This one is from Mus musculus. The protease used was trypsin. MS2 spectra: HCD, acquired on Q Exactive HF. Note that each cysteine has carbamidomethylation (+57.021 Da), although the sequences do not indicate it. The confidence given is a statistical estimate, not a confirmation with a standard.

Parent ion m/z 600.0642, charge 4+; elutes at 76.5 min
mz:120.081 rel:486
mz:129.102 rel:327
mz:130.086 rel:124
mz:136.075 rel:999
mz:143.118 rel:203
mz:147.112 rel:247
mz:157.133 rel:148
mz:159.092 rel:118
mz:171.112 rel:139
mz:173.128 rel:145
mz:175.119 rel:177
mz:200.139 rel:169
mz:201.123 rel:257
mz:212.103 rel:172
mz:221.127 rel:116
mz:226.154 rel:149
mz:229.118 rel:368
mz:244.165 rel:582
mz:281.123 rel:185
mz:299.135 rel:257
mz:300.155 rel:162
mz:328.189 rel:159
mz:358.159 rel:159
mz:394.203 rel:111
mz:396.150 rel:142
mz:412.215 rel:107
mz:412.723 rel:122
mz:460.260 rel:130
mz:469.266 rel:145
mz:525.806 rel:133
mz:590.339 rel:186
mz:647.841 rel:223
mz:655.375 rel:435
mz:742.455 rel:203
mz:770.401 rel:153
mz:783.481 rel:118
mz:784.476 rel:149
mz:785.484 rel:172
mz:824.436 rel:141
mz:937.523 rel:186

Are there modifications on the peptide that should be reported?
None.

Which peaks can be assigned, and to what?
147.112 [y1]; 244.165 [y2]; 655.375 [y6]; 328.189 [y6(2+)]; 770.401 [y7]; 226.154 [b2]; 590.339 [b5]; 824.436 [b7]; 412.723 [b7(2+)]; 937.523 [b8]; 469.266 [b8(2+)]; 525.806 [b9(2+)]; 647.841 [b11(2+)]; 129.102 [y1-H2O]; 130.086 [y1-NH3]; 460.260 [b8-H2O(2+)]; 143.118 [internal-GL-CO]; 171.112 [internal-GL]; 173.128 [internal-SI-CO]; 201.123 [internal-SI]; 212.103 [internal-PN]; 229.118 [internal-LD]; 281.123 [internal-PNS-H2O]; 299.135 [internal-PNS]; 358.159 [internal-LED]; 412.215 [internal-PNSI]; 120.081 [imm F]; 136.075 [imm Y]

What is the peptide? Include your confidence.
KPQHVFSILEDYGLDPNSIPK, probability 0.99

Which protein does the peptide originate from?
tRNA (guanine(10)-N(2))-methyltransferase TRMT11 (Trmt11, Q9CWH5), residues 144 to 164.

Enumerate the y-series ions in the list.
y1, y2, y6 and y7.

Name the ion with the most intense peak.
The peak at m/z 136.075 is assigned to imm Y, which represents the immonium ion of tyrosine.

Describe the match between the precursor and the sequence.
Since the calculated m/z is 600.0667, the error works out to -4.1 ppm.